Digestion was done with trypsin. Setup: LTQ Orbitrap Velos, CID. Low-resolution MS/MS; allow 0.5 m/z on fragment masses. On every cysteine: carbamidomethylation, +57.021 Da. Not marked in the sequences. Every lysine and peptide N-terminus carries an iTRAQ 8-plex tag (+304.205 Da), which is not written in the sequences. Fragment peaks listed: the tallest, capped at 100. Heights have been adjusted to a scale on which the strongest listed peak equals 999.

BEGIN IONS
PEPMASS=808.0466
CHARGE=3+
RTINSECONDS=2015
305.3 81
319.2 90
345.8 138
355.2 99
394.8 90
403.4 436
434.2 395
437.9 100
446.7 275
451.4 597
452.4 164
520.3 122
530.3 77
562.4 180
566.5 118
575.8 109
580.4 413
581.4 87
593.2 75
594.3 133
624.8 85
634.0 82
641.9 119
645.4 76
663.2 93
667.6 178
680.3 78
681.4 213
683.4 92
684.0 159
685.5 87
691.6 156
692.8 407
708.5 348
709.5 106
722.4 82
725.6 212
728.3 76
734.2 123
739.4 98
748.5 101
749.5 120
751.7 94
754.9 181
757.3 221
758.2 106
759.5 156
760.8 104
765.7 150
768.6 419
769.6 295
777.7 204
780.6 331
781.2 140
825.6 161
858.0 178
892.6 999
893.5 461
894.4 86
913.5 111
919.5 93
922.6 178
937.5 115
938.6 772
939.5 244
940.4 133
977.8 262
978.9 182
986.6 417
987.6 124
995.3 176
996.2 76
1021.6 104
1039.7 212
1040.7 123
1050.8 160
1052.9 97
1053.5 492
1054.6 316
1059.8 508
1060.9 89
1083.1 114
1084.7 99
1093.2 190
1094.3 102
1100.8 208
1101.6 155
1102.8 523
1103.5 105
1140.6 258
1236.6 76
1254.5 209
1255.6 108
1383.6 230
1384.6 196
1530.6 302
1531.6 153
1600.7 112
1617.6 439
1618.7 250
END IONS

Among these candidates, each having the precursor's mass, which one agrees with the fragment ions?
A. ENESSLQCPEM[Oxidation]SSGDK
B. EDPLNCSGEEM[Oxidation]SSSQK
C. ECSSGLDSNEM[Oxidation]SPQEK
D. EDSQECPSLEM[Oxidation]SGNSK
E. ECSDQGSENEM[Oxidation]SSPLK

ECSSGLDSNEM[Oxidation]SPQEK (C).

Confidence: 99%
Peak identities: 892.6 y5 | 938.6 b6 | 451.4 y1 | 1053.5 b7 | 893.5 y5 isotope | 1617.6 b12 | 403.4 y4(2+) | 768.6 b4 | 986.6 b15(2+) | 580.4 y2 | 692.8 b10(2+) | 434.2 b1 | 708.5 y3 | 1054.6 b7 isotope | 1530.6 b11 | 1140.6 b8 | 1618.7 b12 isotope | 939.5 b6 isotope | 1383.6 b10 | 681.4 b3 | 1039.7 y6 | 1254.5 b9 | 1384.6 b10 isotope | 858.0 b13(2+) | 995.3 y15(2+) | 452.4 y1 isotope | 825.6 b5 | 1531.6 b11 isotope | 594.3 b2 | 1040.7 y6 isotope | 641.9 y8(2+) | 1255.6 b9 isotope | 709.5 y3 isotope | 1021.6 y6-H2O | 685.5 y9(2+) | 581.4 y2 isotope | 1236.6 b9-H2O